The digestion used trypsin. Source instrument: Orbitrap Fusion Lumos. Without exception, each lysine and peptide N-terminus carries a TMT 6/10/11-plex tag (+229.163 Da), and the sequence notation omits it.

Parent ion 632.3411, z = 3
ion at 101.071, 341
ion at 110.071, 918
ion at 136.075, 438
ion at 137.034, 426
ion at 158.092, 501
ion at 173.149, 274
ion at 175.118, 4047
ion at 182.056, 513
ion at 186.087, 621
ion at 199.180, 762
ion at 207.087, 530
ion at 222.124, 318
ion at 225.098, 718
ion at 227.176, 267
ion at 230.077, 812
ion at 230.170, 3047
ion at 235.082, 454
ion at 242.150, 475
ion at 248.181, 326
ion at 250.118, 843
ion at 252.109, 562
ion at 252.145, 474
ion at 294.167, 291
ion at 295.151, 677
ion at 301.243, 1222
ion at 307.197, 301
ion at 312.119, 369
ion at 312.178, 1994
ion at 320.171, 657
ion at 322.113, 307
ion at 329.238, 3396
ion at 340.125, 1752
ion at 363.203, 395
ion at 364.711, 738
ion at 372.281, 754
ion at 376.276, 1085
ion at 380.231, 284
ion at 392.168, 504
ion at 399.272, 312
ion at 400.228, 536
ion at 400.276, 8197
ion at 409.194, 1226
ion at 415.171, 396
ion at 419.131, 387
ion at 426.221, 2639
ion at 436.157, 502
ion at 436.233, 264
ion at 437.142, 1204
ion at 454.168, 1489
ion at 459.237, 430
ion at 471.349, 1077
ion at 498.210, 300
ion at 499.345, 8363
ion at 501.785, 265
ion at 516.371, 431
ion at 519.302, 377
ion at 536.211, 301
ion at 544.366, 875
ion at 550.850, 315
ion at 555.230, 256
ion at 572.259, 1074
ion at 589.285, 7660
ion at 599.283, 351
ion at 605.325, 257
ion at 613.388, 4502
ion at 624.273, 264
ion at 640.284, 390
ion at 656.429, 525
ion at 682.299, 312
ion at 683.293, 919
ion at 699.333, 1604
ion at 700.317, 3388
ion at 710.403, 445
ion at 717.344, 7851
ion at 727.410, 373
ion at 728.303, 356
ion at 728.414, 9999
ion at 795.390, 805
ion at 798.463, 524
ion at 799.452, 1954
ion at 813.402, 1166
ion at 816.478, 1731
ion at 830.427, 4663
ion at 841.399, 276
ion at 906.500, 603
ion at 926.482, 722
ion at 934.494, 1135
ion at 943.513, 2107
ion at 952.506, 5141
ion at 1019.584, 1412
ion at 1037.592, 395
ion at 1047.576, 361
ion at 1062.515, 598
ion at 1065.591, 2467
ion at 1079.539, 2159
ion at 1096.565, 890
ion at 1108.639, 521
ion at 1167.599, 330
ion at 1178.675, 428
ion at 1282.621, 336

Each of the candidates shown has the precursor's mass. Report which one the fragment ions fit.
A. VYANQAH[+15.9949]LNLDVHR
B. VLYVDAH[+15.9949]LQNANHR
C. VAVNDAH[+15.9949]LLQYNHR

Selected: C, VAVNDAH[+15.9949]LLQYNHR. How many b and y ions match? 3 for A, 4 for B and 19 for C.

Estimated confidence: highly likely
Interpreted peaks:
mz,ion
101.071,immonium Q
110.071,immonium H
136.075,immonium Y
158.092,y(1)-NH3
175.118,y(1)
199.180,int LL-CO
225.098,int AH[+15.9949]
227.176,int LL
230.077,int ND
230.170,tag ion
242.150,int LQ
252.109,int NH
294.167,y(2)-H2O
301.243,a(1)
312.178,y(2)
329.238,b(1)
340.125,int DAH[+15.9949]
372.281,a(2)
380.231,int H[+15.9949]LL
400.276,b(2)
409.194,y(3)-NH3
415.171,int YNH
426.221,y(3)
454.168,int NDAH[+15.9949]
471.349,a(3)
499.345,b(3)
572.259,y(4)-NH3
589.285,y(4)
613.388,b(4)
700.317,y(5)-NH3
710.403,b(5)-H2O
717.344,y(5)
728.414,b(5)
799.452,b(6)
813.402,y(6)-NH3
830.427,y(6)
926.482,y(7)-NH3
934.494,b(7)-H2O
943.513,y(7)
952.506,b(7)
1037.592,a(8)
1047.576,b(8)-H2O
1065.591,b(8)
1079.539,y(8)-NH3
1096.565,y(8)
1167.599,y(9)
1178.675,b(9)
1282.621,y(10)